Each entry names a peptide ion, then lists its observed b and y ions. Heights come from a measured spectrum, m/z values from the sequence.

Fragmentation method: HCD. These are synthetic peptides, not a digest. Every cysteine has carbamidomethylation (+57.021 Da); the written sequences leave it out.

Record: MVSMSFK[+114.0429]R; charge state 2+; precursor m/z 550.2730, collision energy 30
175.119 (I=50) y1, 231.116 (I=210) b2, 318.148 (I=80) b3, 391.703 (I=20) y5^2+,
417.257 (I=30) y2, 435.219 (I=30) y6^2+, 484.753 (I=20) y7^2+, 564.325 (I=80) y3,
651.357 (I=280) y4, 782.398 (I=150) y5, 869.430 (I=999) y6, 968.498 (I=100) y7

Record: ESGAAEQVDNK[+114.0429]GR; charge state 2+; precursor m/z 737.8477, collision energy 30
175.119 (I=40) y1, 217.082 (I=40) b2, 232.140 (I=220) y2, 274.103 (I=160) b3,
345.140 (I=170) b4, 416.178 (I=170) b5, 474.278 (I=70) y3, 530.263 (I=50) y8^2+,
545.220 (I=60) b6, 565.781 (I=80) y9^2+, 588.321 (I=300) y4, 601.300 (I=70) y10^2+,
629.810 (I=190) y11^2+, 703.348 (I=759) y5, 772.347 (I=100) b8, 802.417 (I=759) y6,
887.374 (I=50) b9, 930.475 (I=999) y7, 1059.518 (I=949) y8, 1130.555 (I=589) y9,
1258.613 (I=70) y11

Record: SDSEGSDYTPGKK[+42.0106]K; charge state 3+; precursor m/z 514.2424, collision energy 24
147.113 (I=10) y1, 203.066 (I=300) b2, 290.098 (I=50) b3, 300.197 (I=60) y5^2+,
317.218 (I=10) y2, 350.721 (I=10) y6^2+, 419.141 (I=20) b4, 432.253 (I=40) y7^2+,
476.162 (I=20) b5, 489.766 (I=30) y8^2+, 533.282 (I=70) y9^2+, 561.793 (I=639) y10^2+,
599.388 (I=160) y5, 626.314 (I=190) y11^2+, 669.830 (I=999) y12^2+, 700.435 (I=40) y6,
727.344 (I=100) y13^2+, 863.499 (I=20) y7, 1122.579 (I=10) y10

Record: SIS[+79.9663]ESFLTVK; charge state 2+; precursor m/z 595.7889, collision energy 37
147.113 (I=999) y1, 201.123 (I=220) b2, 246.181 (I=410) y2, 347.229 (I=390) y3,
460.313 (I=170) y4, 607.381 (I=110) y5, 694.413 (I=450) y6, 823.456 (I=110) y7

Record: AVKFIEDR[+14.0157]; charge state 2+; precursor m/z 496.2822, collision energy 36
171.113 (I=50) b2, 189.135 (I=330) y1, 304.162 (I=240) y2, 411.229 (I=170) y6^2+,
433.204 (I=160) y3, 446.276 (I=60) b4, 546.288 (I=470) y4, 693.357 (I=999) y5,
821.452 (I=330) y6

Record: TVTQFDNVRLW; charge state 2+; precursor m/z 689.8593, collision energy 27
201.123 (I=689) b2, 205.097 (I=130) y1, 302.171 (I=190) b3, 318.181 (I=140) y2,
430.230 (I=80) b4, 474.282 (I=350) y3, 531.272 (I=50) b9^2+, 539.277 (I=70) y8^2+,
573.351 (I=120) y4, 577.298 (I=50) b5, 587.814 (I=30) b10^2+, 589.801 (I=420) y9^2+,
687.394 (I=210) y5, 692.325 (I=20) b6, 802.421 (I=500) y6, 905.436 (I=30) b8,
949.489 (I=999) y7, 1061.537 (I=90) b9, 1077.548 (I=270) y8, 1174.621 (I=40) b10,
1178.595 (I=649) y9

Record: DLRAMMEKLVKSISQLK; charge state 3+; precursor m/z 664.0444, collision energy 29
147.113 (I=571) y1, 229.118 (I=285) b2, 260.197 (I=428) y2, 508.329 (I=143) y9^2+,
544.783 (I=428) b9^2+, 572.377 (I=143) y10^2+, 594.317 (I=428) b10^2+, 658.365 (I=999) b11^2+,
675.404 (I=571) y6, 758.423 (I=143) b13^2+, 803.499 (I=571) y7, 847.380 (I=428) b7,
865.968 (I=285) b15^2+, 881.508 (I=143) y15^2+, 902.567 (I=285) y8, 922.510 (I=285) b16^2+,
975.475 (I=285) b8

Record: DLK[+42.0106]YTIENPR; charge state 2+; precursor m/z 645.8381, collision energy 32
175.119 (I=20) y1, 229.118 (I=80) b2, 272.172 (I=110) y2, 386.215 (I=110) y3,
399.224 (I=500) b3, 515.257 (I=160) y4, 531.783 (I=50) y8^2+, 562.287 (I=10) b4,
628.341 (I=180) y5, 663.335 (I=10) b5, 729.389 (I=669) y6, 892.452 (I=999) y7,
1062.558 (I=170) y8

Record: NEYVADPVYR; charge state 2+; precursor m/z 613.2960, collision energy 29
175.119 (I=70) y1, 244.093 (I=509) b2, 338.182 (I=20) y2, 407.156 (I=490) b3,
506.225 (I=60) b4, 534.303 (I=999) y4, 649.330 (I=180) y5, 720.367 (I=649) y6,
819.436 (I=470) y7, 982.499 (I=509) y8

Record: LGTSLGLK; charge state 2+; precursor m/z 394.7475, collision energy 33
147.113 (I=240) y1, 171.113 (I=170) b2, 260.197 (I=120) y2, 272.160 (I=20) b3,
317.218 (I=400) y3, 359.193 (I=70) b4, 430.302 (I=190) y4, 517.334 (I=210) y5,
529.298 (I=20) b6, 618.382 (I=310) y6, 675.404 (I=999) y7

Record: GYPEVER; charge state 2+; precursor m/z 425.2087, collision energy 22
221.092 (I=60) b2, 315.166 (I=999) y5^2+, 403.230 (I=20) y3, 532.273 (I=30) y4,
629.325 (I=310) y5

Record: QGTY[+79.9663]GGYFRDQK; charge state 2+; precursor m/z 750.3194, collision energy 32
147.113 (I=200) y1, 186.087 (I=70) b2, 275.171 (I=619) y2, 287.135 (I=60) b3,
390.198 (I=130) y3, 485.741 (I=90) y8^2+, 546.299 (I=300) y4, 607.255 (I=210) y9^2+,
613.237 (I=40) b10^2+, 657.779 (I=260) y10^2+, 677.267 (I=549) b11^2+, 686.290 (I=230) y11^2+,
693.368 (I=430) y5, 856.431 (I=240) y6, 913.453 (I=390) y7, 970.474 (I=999) y8,
1213.504 (I=230) y9, 1225.467 (I=60) b10, 1314.551 (I=140) y10, 1353.526 (I=40) b11,
1371.573 (I=60) y11

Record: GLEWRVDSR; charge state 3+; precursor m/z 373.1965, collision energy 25
171.113 (I=110) b2, 175.119 (I=20) y1, 262.151 (I=460) y2, 316.677 (I=30) y5^2+,
377.178 (I=30) y3, 409.717 (I=430) y6^2+, 472.235 (I=10) b8^2+, 474.238 (I=999) y7^2+,
476.246 (I=30) y4